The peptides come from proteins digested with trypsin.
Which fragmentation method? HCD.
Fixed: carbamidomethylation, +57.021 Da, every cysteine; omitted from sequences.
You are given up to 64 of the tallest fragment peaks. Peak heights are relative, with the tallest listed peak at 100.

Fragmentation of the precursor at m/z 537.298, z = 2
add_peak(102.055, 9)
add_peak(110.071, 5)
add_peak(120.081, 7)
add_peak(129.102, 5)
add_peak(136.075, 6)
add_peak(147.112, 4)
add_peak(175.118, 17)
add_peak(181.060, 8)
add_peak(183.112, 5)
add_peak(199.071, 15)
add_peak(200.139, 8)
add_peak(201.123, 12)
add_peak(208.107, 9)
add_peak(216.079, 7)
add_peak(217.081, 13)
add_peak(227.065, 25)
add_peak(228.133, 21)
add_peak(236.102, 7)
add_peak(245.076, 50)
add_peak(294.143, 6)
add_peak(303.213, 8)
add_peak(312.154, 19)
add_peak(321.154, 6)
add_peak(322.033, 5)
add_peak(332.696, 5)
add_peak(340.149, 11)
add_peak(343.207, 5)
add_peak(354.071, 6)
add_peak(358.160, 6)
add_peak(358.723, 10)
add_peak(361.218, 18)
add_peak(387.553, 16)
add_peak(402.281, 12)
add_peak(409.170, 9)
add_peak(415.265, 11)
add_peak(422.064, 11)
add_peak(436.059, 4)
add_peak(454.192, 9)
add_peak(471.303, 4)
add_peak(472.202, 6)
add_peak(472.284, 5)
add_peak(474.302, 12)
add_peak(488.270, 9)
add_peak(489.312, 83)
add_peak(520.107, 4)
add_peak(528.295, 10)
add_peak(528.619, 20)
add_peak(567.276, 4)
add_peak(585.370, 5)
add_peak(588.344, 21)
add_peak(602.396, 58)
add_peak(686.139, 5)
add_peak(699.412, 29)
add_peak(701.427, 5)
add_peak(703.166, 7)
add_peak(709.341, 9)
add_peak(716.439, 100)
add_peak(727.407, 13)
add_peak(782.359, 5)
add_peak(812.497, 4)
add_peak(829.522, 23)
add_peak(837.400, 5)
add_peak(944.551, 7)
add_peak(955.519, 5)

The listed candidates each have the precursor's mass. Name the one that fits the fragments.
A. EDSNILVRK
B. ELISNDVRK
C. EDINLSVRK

C, EDINLSVRK. b and y ion matches: 7 for A, 4 for B and 13 for C.

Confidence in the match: 0.99
What each peak is: [(716.439, "y6"), (489.312, "y4"), (602.396, "y5"), (245.076, "b2"), (699.412, "y6-17"), (227.065, "b2-18"), (829.522, "y7"), (228.133, "int(IN)"), (217.081, "a2"), (201.123, "int(LS)"), (402.281, "y3"), (415.265, "y7^2"), (340.149, "b3-18"), (358.723, "y6^2"), (528.295, "p-18^2"), (102.055, "a1"), (454.192, "b4-18"), (303.213, "y2"), (200.139, "int(IN-28)"), (944.551, "y8"), (472.202, "b4"), (358.160, "b3"), (472.284, "y4-17"), (129.102, "y1-18"), (183.112, "int(LS-18)"), (343.207, "int(SVR)"), (585.370, "y5-17"), (567.276, "b5-18"), (812.497, "y7-17"), (147.112, "y1"), (471.303, "y4-18")]